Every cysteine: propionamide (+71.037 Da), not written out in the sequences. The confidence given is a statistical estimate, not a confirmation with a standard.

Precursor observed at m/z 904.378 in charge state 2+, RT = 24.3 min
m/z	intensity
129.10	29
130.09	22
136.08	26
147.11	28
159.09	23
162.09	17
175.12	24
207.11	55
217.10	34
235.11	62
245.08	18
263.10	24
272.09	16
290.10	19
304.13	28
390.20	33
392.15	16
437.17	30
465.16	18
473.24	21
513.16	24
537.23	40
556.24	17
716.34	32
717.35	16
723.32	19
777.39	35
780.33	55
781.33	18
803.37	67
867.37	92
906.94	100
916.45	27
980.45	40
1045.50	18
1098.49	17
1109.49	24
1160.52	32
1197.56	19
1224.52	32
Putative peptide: FSSDFDELSGWM(ox)NEK
Conf.: 0.99
Also possible: none
Modifications: oxidation on M12
Chemical formula: C79H110N18O29S
Explained intensity: 75%
Bond coverage: 11 of 14
Source protein: Spectrin alpha chain, erythrocytic 1 (SPTA1, P02549)
Assignments: 129.10 [y_1-H2O+] | 130.09 [y_1-NH3+] | 147.11 [y_1+] | 159.09 [immonium W] | 207.11 [a_2+] | 217.10 [b_2-H2O+] | 235.11 [b_2+] | 245.08 [internal DE] | 263.10 [internal DF] | 272.09 [internal SSD-H2O] | 290.10 [internal SSD] | 304.13 [b_3-H2O+] | 390.20 [y_3+] | 392.15 [internal FDE] | 437.17 [b_4+] | 465.16 [internal SDFD] | 473.24 [y_4-CH4SO+] | 537.23 [y_4+] | 716.34 [y_6-CH4SO+] | 723.32 [y_5+] | 780.33 [y_6+] | 803.37 [y_7-CH4SO+] | 867.37 [y_7+] | 916.45 [y_8-CH4SO+] | 980.45 [y_8+] | 1045.50 [y_9-CH4SO+] | 1109.49 [y_9+] | 1160.52 [y_10-CH4SO+] | 1224.52 [y_10+]

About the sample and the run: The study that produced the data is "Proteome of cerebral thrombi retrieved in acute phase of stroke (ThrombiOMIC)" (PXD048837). Sample source (organism): Homo sapiens. Recorded for this sample: material: cerebral thrombus; clinical group: acute ischemic stroke with large vessel occlusion; treatment: mechanical thrombectomy; extract: gel portion 130-40 kDa, in-gel tryptic digest. The sample was digested using trypsin. Data were collected with HCD fragmentation on Q Exactive.